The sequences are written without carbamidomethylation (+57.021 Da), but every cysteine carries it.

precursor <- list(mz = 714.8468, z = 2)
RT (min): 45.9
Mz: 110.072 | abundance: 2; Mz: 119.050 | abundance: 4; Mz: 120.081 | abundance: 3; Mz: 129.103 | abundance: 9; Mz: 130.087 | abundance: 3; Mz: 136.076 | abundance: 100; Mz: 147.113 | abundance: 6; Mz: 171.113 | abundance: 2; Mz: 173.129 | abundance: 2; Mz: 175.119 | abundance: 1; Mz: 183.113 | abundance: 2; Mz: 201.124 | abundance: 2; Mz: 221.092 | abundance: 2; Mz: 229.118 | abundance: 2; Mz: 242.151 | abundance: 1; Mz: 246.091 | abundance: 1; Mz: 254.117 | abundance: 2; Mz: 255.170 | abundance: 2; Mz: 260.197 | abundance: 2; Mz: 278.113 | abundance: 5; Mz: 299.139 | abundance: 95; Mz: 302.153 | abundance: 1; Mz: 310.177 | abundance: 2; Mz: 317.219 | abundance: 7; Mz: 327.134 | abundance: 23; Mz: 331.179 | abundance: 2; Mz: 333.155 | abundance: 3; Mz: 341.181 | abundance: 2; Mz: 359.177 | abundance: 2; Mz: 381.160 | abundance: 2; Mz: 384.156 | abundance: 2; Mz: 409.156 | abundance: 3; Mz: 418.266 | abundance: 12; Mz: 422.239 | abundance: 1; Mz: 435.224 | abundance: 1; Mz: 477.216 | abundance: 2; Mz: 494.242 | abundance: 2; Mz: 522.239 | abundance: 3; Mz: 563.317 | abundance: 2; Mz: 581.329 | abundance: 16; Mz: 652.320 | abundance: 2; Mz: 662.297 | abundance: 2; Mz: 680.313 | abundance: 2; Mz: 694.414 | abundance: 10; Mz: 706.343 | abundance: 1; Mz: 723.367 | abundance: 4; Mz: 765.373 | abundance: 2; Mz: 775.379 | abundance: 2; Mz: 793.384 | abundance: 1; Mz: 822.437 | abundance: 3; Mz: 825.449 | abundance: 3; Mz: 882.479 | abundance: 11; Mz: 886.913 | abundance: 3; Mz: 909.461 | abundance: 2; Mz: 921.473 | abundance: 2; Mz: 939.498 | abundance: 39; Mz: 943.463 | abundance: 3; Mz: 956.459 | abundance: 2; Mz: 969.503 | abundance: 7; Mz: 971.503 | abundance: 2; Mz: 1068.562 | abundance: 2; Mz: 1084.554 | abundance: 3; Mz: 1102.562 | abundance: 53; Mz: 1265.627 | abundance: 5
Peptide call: YYYGGMIYTGLK
Posterior probability: 99%
Share of listed intensity explained: 84% | Cleavages seen: 11 of 11 | Protein: COP9 signalosome complex subunit 3 (COPS3, Q9UNS2) | Protein's organism: Homo sapiens | Order taken from the database: none
Identified fragments:
y1 +K 147.113
y2 +L 260.197
y3 +G 317.219
y4 +T 418.266
y5 +Y 581.329
y6 +I 694.414
y7 +M 825.449
y8 +G 882.479
y9 +G 939.498
y10 +Y 1102.562
y11 +Y 1265.627
b2 +YY 327.134
y1-H2O 129.103
y1-NH3 130.087
y5-H2O 563.317
y10-H2O 1084.554
a2 299.139
internal-GL 171.113
internal-YG 221.092
internal-GGM 246.091
internal-YGG 278.113
internal-GMI 302.153
internal-GGMI 359.177
internal-YYG 384.156
internal-YGGM 409.156
internal-IYTG 435.224
immonium Y 136.076

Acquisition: The sample was obtained from Homo sapiens. Which fragmentation method? HCD.